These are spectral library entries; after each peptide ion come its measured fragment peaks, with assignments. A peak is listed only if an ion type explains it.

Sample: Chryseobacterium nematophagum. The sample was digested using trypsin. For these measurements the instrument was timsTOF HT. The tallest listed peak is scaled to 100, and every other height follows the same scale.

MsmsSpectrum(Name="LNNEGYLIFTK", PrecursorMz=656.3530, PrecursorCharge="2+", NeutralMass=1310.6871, ions={
    228.134: (8, "b2"),
    244.091: (6, "internal NE"),
    334.175: (10, "internal GYL"),
    342.176: (12, "b3"),
    395.230: (49, "y3"),
    447.261: (9, "internal GYLI"),
    464.179: (12, "internal NEGY"),
    508.312: (38, "y4"),
    533.785: (7, "y9-H2O^2"),
    621.398: (72, "y5"),
    647.339: (11, "prec-H2O^2"),
    674.278: (15, "b6-NH3"),
    691.303: (6, "b6"),
    784.460: (33, "y6"),
    841.481: (100, "y7"),
    952.510: (15, "y8-H2O"),
    970.524: (55, "y8"),
    1066.558: (11, "y9-H2O"),
    1067.541: (14, "y9-NH3"),
    1084.568: (88, "y9"),
    1181.586: (33, "y10-NH3"),
    1198.610: (12, "y10"),
    1311.693: (26, "prec")
})
Probability: 0.99

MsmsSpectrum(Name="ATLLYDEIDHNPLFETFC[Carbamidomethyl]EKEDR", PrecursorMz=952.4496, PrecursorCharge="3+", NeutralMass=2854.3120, ions={
    290.150: (10, "y2"),
    328.223: (31, "internal TLL"),
    542.746: (18, "y8^2"),
    547.281: (12, "y4"),
    643.302: (14, "b11^2"),
    836.368: (17, "y6"),
    1147.519: (31, "y18^2"),
    1220.529: (10, "y19-NH3^2"),
    1360.584: (12, "y10"),
    1642.801: (34, "b14"),
    2049.930: (52, "y16"),
    2293.994: (51, "y18"),
    2457.054: (64, "y19"),
    2570.147: (100, "y20"),
    2683.252: (39, "y21")
})
Probability: 0.99

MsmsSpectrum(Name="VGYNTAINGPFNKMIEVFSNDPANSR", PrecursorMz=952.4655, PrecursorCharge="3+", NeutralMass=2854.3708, ions={
    544.287: (5, "y5"),
    606.290: (3, "b6"),
    659.311: (3, "y6"),
    674.829: (1, "y12^2"),
    719.376: (4, "b7"),
    745.855: (1, "b14-NH3^2"),
    833.410: (2, "b8"),
    860.388: (13, "y8"),
    1007.457: (4, "y9"),
    1106.530: (2, "y10"),
    1156.558: (2, "b21^2"),
    1235.559: (2, "y11"),
    1507.738: (4, "b14"),
    1603.804: (2, "b15-NH3"),
    1620.822: (3, "b15"),
    1749.865: (3, "b16"),
    1848.929: (6, "b17"),
    1978.984: (2, "b18-NH3"),
    1996.008: (3, "b18"),
    2022.972: (2, "y18"),
    2065.019: (2, "b19-H2O"),
    2083.042: (5, "b19"),
    2137.020: (7, "y19"),
    2250.109: (5, "y20"),
    2321.140: (3, "y21"),
    2855.396: (100, "prec")
})
Probability: 0.99

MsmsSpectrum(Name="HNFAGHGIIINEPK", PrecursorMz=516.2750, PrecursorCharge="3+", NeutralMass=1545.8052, ions={
    244.164: (17, "y2"),
    252.108: (7, "b2"),
    355.200: (17, "y3-H2O"),
    371.179: (5, "a3"),
    470.214: (8, "b4"),
    474.246: (18, "b9^2"),
    487.247: (8, "y4"),
    510.271: (6, "prec-H2O^3"),
    510.796: (6, "y9^2"),
    521.783: (6, "b10-H2O^2"),
    527.236: (31, "b5"),
    530.791: (12, "b10^2"),
    600.332: (15, "y5"),
    664.291: (33, "b6"),
    695.402: (6, "y6-H2O"),
    696.376: (9, "y13-H2O^2"),
    705.384: (6, "y13^2"),
    713.419: (46, "y6"),
    721.320: (100, "b7"),
    826.506: (9, "y7"),
    834.398: (37, "b8"),
    883.523: (37, "y8"),
    947.478: (6, "b9"),
    1174.611: (22, "b11"),
    1303.657: (13, "b12"),
    1391.758: (7, "y13-H2O"),
    1546.819: (91, "prec")
})
Probability: 0.99

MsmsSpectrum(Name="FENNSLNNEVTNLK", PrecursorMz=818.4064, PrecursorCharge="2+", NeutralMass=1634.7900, ions={
    374.240: (27, "y3"),
    475.290: (54, "y4"),
    574.230: (11, "b5-H2O"),
    574.353: (37, "y5"),
    592.235: (18, "b5"),
    680.351: (26, "y12^2"),
    687.313: (10, "b6-H2O"),
    703.394: (12, "y6"),
    744.877: (11, "y13^2"),
    809.405: (25, "prec-H2O^2"),
    915.390: (11, "b8-H2O"),
    931.483: (100, "y8"),
    1044.572: (26, "y9"),
    1131.609: (42, "y10"),
    1143.505: (16, "b10-H2O"),
    1161.521: (19, "b10"),
    1245.644: (18, "y11"),
    1342.663: (36, "y12-NH3")
})
Probability: 0.99

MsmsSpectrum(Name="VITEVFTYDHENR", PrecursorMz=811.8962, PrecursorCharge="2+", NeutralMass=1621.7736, ions={
    443.251: (21, "b4"),
    542.323: (13, "b5"),
    555.261: (18, "y4"),
    670.290: (19, "y5"),
    833.355: (23, "y6"),
    934.401: (38, "y7"),
    1081.467: (60, "y8"),
    1180.535: (18, "y9"),
    1309.565: (12, "y10"),
    1392.628: (18, "y11-H2O"),
    1410.632: (100, "y11"),
    1523.701: (18, "y12")
})
Probability: 0.99